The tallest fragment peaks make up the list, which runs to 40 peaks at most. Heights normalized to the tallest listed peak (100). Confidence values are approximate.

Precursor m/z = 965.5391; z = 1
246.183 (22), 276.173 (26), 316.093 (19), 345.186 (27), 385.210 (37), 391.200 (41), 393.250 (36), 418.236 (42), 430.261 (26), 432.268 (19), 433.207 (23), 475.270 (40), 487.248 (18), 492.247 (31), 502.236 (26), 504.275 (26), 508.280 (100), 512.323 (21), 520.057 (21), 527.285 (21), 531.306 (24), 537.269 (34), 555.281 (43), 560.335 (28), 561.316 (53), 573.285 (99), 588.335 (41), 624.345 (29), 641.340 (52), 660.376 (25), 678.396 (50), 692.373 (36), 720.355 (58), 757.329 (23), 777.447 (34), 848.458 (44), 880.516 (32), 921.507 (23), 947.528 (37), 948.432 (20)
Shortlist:
1. STVGIDFKV (secure, 98%)
Modified residues: none; Mass error: +9.2 ppm; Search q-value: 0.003; Neutral mass: 964.532 Da
Peak labels: y(2) (246.183), y(3) (393.250), y(4) (508.280), y(6) (678.396), y(7) (777.447), b(4) (345.186), b(6) (573.285), b(7) (720.355), b(8) (848.458), y(6)-H2O (660.376), b(6)-H2O (555.281), a(7) (692.373), precursor-H2O (947.528), int(FK) (276.173), int(VGID) (385.210), int(DFK) (391.200), int(GIDF) (433.207)

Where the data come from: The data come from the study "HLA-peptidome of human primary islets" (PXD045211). Derived from Homo sapiens. Recorded for this sample: material: pancreatic islets; clinical group: non-diabetic donor; treatment: none (untreated); extract: HLA class I-bound peptides (W6/32 immunoprecipitation). These are peptides measured without any protease digest. Instrument | timsTOF SCP.